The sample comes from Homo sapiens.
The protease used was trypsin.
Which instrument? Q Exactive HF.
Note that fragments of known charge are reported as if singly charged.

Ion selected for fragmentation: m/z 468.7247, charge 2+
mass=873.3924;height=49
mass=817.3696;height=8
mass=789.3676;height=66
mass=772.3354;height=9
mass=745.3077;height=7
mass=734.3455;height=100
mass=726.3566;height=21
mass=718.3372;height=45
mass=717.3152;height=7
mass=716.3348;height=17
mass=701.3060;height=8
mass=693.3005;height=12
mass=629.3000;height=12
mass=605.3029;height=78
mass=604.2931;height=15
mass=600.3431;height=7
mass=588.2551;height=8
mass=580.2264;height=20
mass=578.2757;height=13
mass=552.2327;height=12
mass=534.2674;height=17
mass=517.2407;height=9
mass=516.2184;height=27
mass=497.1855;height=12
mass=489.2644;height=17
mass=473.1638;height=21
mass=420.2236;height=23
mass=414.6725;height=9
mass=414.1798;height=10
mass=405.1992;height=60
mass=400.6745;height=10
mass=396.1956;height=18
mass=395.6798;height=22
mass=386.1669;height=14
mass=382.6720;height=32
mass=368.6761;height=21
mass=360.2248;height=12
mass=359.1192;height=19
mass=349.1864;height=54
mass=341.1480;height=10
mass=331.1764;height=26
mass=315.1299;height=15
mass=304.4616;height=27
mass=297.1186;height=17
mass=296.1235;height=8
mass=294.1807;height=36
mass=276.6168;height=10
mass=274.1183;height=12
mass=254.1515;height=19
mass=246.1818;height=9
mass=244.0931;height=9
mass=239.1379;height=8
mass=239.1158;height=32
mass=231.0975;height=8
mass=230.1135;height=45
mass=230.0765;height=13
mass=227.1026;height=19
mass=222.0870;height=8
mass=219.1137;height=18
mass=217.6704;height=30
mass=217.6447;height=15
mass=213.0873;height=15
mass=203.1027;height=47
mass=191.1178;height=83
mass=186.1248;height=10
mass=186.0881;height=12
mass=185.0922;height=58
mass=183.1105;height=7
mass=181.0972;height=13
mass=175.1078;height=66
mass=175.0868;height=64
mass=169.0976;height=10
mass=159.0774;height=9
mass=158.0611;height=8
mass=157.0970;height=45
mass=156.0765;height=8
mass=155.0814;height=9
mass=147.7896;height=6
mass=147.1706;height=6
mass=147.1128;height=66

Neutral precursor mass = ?
Take the m/z, subtract 1.00728, multiply what remains by 2, and you get 935.435 Da.

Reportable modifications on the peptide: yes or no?
None to report.

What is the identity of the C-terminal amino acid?
Lysine [K].

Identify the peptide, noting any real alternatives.
FANDENVK [high, 99%]

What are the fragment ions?
147.1128	y1
191.1178	a2
219.1137	b2
246.1818	y2
360.2248	y3
489.2644	y4
604.2931	y5
701.3060	y6-NH3
718.3372	y6
772.3354	b7-H2O
789.3676	y7

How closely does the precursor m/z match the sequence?
theoretical_mz=468.7247; error=0.0 ppm.

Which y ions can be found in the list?
y1, y2, y3, y4, y5, y6 and y7.

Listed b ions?
b2.